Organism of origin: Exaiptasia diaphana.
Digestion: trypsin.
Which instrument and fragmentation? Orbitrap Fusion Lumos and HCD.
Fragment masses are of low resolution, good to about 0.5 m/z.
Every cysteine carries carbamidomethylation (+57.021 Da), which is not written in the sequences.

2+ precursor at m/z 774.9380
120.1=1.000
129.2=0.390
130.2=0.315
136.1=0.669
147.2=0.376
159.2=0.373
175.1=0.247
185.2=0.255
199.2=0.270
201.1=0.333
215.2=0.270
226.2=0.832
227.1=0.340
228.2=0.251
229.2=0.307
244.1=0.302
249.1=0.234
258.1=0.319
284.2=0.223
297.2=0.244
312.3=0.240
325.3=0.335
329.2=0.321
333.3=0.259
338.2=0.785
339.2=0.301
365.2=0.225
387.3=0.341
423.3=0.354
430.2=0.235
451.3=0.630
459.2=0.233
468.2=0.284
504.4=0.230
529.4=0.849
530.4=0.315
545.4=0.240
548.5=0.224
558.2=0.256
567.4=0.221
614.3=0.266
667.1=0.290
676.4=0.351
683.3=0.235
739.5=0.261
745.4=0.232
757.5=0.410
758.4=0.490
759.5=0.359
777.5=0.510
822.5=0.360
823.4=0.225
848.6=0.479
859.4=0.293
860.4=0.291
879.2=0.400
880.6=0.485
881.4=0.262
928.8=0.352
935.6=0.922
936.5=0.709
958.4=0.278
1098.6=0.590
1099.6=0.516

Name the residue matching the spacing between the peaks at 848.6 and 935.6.
Difference 87.0, in line with serine (S) (residue mass 87.0).

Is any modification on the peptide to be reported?
Modified: yes (cyclisation to pyroglutamate on the N-terminus).

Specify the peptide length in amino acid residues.
Peptide length = 14 residues.

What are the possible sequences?
(pyro)-QILLYSATFPVSVK
Match confidence: very strong

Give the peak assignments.
147.2 y1; 333.3 y3; 529.4 y5; 676.4 y6; 777.5 y7; 848.6 y8; 935.6 y9; 468.2 y9²⁺; 1098.6 y10; 338.2 b3; 451.3 b4; 614.3 b5; 129.2 y1-H2O; 683.3 b6-H2O; 120.1 imm(F); 136.1 imm(Y); 530.4 y5 13C; 936.5 y9 13C; 1099.6 y10 13C